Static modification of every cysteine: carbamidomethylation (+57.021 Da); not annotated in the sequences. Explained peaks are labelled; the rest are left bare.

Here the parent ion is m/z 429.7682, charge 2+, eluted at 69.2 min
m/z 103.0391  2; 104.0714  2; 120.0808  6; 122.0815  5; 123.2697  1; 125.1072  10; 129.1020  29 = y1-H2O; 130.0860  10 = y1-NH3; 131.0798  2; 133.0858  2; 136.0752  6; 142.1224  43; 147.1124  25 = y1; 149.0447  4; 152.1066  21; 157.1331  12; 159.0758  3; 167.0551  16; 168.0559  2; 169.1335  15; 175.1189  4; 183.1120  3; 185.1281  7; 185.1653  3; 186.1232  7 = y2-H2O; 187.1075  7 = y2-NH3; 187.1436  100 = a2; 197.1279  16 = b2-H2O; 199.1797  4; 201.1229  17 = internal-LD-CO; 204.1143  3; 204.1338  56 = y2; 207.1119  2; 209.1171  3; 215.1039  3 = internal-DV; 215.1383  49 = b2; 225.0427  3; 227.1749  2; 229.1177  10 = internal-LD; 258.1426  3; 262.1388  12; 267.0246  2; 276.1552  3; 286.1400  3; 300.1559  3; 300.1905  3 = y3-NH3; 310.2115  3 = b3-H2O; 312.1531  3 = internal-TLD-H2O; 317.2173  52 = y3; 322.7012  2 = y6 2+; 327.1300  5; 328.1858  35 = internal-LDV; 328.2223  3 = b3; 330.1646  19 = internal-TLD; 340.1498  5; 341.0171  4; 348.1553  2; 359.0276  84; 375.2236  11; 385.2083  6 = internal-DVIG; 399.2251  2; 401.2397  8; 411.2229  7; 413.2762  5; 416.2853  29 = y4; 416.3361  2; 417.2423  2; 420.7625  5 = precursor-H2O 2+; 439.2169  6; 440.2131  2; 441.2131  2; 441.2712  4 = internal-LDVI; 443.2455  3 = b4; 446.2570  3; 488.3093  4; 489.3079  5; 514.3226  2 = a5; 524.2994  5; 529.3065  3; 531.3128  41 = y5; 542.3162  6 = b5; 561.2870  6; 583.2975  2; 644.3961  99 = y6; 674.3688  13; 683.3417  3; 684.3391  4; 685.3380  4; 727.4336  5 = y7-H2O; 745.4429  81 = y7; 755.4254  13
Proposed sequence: LTLDVIGK (99%)
PTMs: none | Chemical formula: C39H71N9O12 | Theoretical neutral mass: 857.5222 Da | Backbone bonds with an ion: 7 of 7 | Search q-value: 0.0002 | Residues whose order the peaks leave open: none

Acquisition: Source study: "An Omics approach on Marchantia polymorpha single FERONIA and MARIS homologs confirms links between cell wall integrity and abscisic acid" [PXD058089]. Taxonomy: Marchantia polymorpha. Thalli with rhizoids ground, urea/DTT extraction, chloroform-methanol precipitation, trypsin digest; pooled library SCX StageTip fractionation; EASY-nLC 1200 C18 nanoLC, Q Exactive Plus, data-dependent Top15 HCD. Experimental condition: run type: fraction series; material: thallus with rhizoids; pooled conditions: Tak-1, Tak-2, Mpfer-1, Mpmri-1; extract: strong cation exchange fractionation; fraction: SCX fraction 6. The peptides result from digestion with trypsin. For these measurements the instrument was Q Exactive Plus and fragmentation was done by HCD.